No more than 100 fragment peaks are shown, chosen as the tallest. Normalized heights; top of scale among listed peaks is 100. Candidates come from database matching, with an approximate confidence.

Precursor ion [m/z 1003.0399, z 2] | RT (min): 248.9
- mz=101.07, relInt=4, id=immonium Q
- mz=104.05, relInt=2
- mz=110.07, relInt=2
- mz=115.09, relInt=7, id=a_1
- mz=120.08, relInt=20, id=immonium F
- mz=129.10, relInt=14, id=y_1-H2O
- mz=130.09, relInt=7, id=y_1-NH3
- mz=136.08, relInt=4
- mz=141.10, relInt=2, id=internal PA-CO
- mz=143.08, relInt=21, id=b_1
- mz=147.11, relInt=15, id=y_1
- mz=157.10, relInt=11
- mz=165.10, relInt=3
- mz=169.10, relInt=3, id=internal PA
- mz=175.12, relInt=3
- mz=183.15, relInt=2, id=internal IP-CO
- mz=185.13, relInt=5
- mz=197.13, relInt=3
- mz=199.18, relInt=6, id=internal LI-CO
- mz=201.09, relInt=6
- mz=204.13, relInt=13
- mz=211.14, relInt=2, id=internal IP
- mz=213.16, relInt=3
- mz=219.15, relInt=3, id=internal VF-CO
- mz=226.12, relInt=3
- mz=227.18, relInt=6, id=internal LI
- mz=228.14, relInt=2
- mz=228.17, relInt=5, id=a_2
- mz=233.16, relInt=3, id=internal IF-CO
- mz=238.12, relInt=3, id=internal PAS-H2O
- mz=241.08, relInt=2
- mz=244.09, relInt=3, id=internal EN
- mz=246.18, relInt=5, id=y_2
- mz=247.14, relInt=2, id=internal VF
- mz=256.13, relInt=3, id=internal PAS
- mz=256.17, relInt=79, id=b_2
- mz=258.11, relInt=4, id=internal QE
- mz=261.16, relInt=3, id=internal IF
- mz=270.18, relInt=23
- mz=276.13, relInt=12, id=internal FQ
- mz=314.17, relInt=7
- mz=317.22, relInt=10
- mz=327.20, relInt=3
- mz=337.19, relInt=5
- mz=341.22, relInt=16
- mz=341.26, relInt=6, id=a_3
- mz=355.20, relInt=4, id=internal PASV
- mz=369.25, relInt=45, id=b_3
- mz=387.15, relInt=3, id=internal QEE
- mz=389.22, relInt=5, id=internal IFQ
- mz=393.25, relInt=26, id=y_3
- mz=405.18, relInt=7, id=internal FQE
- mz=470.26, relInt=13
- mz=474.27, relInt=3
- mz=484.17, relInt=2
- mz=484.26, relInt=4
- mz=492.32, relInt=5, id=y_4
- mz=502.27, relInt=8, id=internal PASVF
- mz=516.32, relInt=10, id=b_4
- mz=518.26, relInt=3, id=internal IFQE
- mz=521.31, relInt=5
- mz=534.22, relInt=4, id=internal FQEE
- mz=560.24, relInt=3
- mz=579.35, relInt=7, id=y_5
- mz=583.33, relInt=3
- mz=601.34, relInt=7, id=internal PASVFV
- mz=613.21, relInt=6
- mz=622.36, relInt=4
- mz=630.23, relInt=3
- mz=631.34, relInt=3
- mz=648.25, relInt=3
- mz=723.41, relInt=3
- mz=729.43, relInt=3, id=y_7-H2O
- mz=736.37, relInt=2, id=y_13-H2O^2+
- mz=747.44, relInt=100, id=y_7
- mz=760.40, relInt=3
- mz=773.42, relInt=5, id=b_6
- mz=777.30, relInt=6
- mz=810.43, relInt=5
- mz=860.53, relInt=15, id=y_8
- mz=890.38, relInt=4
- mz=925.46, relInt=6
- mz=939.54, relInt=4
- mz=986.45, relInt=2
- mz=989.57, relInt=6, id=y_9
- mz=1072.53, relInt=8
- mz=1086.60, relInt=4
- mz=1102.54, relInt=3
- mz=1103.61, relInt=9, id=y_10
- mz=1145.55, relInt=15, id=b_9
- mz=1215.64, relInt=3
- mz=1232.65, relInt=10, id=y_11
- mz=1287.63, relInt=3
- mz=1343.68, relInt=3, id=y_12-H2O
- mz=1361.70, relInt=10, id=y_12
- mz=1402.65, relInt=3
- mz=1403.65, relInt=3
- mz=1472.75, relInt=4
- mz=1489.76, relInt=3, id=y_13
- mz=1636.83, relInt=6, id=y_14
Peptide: [+43.0058]-VLIFQEENEIPASVFVK [99%]
Modified residues: carbamylation on the N-terminus
Molecular formula: C93H145N21O28
Mass error: +4.2 ppm
Intensity explained: 70%
Protein match: Caveolae-associated protein 2 (CAVIN2, O95810)
Protein's organism: Homo sapiens
Measured neutral mass: 2004.065 Da
Order not shown by the fragments: P11-A12

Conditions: This sample is of Homo sapiens origin. Recorded for this sample: material: cell line; strain: KURAMOCHI. Digested with trypsin. Fragmentation by HCD.